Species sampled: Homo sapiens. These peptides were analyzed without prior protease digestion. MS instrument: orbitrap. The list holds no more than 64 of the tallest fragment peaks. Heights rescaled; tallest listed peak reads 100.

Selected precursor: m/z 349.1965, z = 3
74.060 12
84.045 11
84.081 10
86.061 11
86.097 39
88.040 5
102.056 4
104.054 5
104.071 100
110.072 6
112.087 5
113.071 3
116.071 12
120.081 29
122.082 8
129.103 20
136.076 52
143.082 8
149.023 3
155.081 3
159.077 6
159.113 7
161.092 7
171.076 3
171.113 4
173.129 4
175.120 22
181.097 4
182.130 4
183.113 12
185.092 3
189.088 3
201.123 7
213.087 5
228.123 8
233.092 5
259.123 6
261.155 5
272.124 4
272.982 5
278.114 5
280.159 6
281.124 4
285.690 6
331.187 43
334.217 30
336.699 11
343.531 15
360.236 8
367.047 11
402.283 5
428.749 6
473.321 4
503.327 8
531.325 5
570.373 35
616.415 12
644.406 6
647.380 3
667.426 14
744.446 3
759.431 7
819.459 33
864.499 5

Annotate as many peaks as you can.
| m/z | ion |
|---|---|
| 175.12 | y1 |
| 360.24 | y3 |
| 473.32 | y4 |
| 570.37 | y5 |
| 285.69 | y5(2+) |
| 667.43 | y6 |
| 334.22 | y6(2+) |
| 278.11 | b2 |
| 864.50 | y8-H2O |
| 74.06 | imm T |
| 84.08 | imm K-NH3 |
| 86.10 | imm L/I |
| 112.09 | imm R-NH3 |
| 136.08 | imm Y |

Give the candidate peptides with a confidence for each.
YNTPPLGKR (0.90)

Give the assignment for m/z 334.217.
The peak at m/z 334.217 belongs to y6(2+), i.e. the last 6 residues (PPLGKR), charge 2+.

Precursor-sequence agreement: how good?
Calculated m/z: 349.1978; error: -3.8 ppm.

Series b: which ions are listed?
b2.

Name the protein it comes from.
Phosphorylase b kinase regulatory subunit beta (PHKB, Q93100), residues 1055 to 1063.